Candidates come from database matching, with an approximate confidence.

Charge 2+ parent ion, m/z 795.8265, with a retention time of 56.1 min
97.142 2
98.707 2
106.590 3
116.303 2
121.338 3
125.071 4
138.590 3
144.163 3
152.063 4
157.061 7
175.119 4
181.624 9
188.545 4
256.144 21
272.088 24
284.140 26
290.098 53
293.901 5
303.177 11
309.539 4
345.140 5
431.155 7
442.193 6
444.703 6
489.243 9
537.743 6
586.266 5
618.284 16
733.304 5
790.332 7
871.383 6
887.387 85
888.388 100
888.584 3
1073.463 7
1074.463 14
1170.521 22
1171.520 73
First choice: SSDMPWPGDEGEQR
Posterior probability: 0.99
Other contenders: none in contention
Mods: none
Error: -2.0 ppm
Intensity explained: 52%
Precursor neutral mass: 1589.638 Da
Order taken from the database: S1-D3, G11-E12
Fragment assignments: 175.119 (y1); 303.177 (y2); 489.243 (y4); 618.284 (y5); 733.304 (y6); 790.332 (y7); 887.387 (y8); 1073.463 (y9); 1170.521 (y10); 290.098 (b3); 157.061 (b2-H2O); 272.088 (b3-H2O); 256.144 (internal-PW-CO); 284.140 (internal-PW)

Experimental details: Sample: Arabidopsis thaliana. Sample conditions: genotype: DCS2 overexpression (YFP tag); treatment: immunoprecipitation bait DCS2 (YFP tag). For digestion, trypsin was used. Peptides were fragmented with HCD and the spectra were recorded on Orbitrap Fusion.